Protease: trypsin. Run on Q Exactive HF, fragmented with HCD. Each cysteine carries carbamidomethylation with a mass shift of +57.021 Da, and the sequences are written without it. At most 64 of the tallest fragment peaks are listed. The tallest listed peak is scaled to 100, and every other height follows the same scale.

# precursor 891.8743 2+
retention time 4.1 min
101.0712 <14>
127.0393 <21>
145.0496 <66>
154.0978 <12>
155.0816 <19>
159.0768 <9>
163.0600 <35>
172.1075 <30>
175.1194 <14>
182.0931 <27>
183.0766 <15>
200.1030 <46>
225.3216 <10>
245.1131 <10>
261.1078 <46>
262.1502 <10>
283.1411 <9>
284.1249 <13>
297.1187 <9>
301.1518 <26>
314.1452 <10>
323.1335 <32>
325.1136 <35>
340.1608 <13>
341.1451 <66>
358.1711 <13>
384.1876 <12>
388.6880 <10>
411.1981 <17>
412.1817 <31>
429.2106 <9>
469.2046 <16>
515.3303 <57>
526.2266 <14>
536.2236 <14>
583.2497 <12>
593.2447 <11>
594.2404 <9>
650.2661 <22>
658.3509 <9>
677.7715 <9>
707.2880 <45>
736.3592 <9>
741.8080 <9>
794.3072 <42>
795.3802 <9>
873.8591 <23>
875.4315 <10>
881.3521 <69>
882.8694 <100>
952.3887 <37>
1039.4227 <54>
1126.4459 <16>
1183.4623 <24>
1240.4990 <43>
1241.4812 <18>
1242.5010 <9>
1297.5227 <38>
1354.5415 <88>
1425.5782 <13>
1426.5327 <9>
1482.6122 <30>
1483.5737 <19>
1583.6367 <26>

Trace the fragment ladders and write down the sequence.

The 2+ precursor at m/z 891.8743 corresponds to a neutral mass of 1781.734 Da.

y series, C-terminal residue first, counted from water plus a proton (19.018):
y1 175.1194: +156.1016 = R
y2 262.1502: +87.0308 = S
y ion 536.2236: +274.0734 = tentatively C(+57.02) + N, order unknown
y ion 593.2447: +57.0211 = G
y ion 650.2661: +57.0214 = G
y ion 707.2880: +57.0219 = G
y ion 881.3521: +174.0641 = perhaps S + S
y ion 952.3887: +71.0366 = A
y ion 1039.4227: +87.0340 = S
y ion 1126.4459: +87.0232 = S
y ion 1183.4623: +57.0164 = G
y ion 1240.4990: +57.0367 = G
y ion 1297.5227: +57.0237 = G
y ion 1354.5415: +57.0188 = G
y ion 1425.5782: +71.0367 = A
y ion 1482.6122: +57.0340 = G
What remains between the final y ion and the whole peptide (MH+)? 300.13 = tentatively H + Y, or N + W, order unknown

b ions: N-terminus first, starting mass one proton (1.007):
b2 200.1030: +199.0957 = tentatively A + Q, order unknown
b3 301.1518: +101.0488 = T
b4 358.1711: +57.0193 = G
b5 429.2106: +71.0395 = A

These singly charged ions give only part of the sequence: [gap 199.0957]TGAGGGGSSA[gap 174.0641]GGG[gap 274.0734]SR.

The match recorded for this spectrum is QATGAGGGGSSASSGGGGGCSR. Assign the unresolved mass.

199.0957: QA, 199.096 by calculation
174.0641: SS, 174.064 by calculation
274.0734: GGC(+57.02), 274.074 by calculation
Peptide mass: 1781.735 Da (calculated).

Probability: 99%
Peak identities:
a1 101.07
int(TG) 159.08
a2 172.11
y1 175.12
b2-18 182.09
b2-17 183.08
b2 200.10
y2 262.15
b3-18 283.14
b3-17 284.12
b3 301.15
b4-18 340.16
b4-17 341.15
b4 358.17
b5-18 411.20
b5-17 412.18
b5 429.21
b6-17 469.20
b7-17 526.23
y5 536.22
b8-17 583.25
y6 593.24
y7 650.27
y17^2 677.77
y8 707.29
y19^2 741.81
y10 881.35
precursor-18^2 882.87
y11 952.39
y12 1039.42
y13 1126.45
y14 1183.46
y15 1240.50
y16 1297.52
y17 1354.54
y18 1425.58
y19 1482.61
y20 1583.64